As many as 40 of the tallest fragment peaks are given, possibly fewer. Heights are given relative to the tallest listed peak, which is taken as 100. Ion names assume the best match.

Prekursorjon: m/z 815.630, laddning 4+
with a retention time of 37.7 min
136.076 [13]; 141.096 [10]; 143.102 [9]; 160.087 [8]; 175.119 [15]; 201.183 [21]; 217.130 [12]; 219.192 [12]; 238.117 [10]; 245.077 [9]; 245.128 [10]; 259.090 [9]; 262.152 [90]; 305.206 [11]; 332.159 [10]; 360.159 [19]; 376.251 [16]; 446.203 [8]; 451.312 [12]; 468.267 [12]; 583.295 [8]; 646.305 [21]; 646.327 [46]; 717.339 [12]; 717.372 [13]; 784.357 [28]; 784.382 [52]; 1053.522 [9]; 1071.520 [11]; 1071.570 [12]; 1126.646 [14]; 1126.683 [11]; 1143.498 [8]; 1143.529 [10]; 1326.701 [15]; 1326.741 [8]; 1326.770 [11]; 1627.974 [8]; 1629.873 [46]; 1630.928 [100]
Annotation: y1 +R 175.119, y2 +S 262.152, y6 646.305, y7 +A 717.339, y11 1071.520, b1 +(itraq8)-Y 468.267, b2 +D 583.295, b4 +SN 784.382, b7 +PFD 1143.529, y2-NH3 245.128, y11-H2O 1053.522, PFS internal 332.159, SNPF internal 446.203, immonium Y 136.076
Peptide call: (itraq8)-YDSNPFDEEEVNPFSNPGTVAPATN(deam)SR (prob. 90%)
Elemental formula: C134[13C]7H207N36[15N]O52
Explained intensity: 37%
Bond coverage: 9 of 26
From protein: Secretory carrier-associated membrane protein (Ahy_A03g011671, A0A445DRE2)
Protein positions: 5-31
Observed mass: 3258.491 Da
Order not fixed by the main ion series: S3-N4, P5-D7, E8-N16, P17-V20, P22-N25

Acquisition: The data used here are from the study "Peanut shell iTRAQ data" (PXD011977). The sample was obtained from Arachis hypogaea. Sample details: run type: fraction series; material: shell; extract: high-pH reversed-phase peptide fraction; itraq channels: mixed treatment conditions. The proteins underwent trypsin digestion. The spectra were recorded on TripleTOF 5600.